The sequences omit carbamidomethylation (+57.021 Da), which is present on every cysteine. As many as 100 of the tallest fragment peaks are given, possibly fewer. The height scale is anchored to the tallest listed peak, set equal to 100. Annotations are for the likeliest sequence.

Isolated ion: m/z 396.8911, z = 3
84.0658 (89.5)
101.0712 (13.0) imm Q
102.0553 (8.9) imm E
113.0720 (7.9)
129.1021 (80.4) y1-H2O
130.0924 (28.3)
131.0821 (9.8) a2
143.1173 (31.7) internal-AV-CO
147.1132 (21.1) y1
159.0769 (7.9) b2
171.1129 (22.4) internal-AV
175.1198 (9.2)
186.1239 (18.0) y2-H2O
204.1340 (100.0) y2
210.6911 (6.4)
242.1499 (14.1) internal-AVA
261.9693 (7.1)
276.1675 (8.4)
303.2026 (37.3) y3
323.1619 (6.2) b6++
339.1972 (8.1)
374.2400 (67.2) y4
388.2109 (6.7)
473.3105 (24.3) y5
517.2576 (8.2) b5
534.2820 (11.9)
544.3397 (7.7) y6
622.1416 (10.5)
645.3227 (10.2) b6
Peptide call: GTKTEQAVAVGK, almost certain, 99%
Modifications: none
Elemental formula: C50H89N15O18
Calculated mass: 1187.6510 Da
Mass error: +0.4 ppm
Explained intensity: 72%
Bond coverage: 8 of 11
Protein match: Large ribosomal subunit protein uL18 (rplR, Q97SU6)
Residues: 66-77

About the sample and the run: The origin of the sample is Streptococcus pneumoniae TIGR4. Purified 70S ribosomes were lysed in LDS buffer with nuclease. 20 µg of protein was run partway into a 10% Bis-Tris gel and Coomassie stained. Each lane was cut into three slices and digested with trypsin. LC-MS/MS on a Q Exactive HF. Sample details: strain: TIGR4; material: purified 70S ribosome; extract: in-gel trypsin digest, three gel slices. Cleaved with trypsin. MS instrument: Q Exactive HF.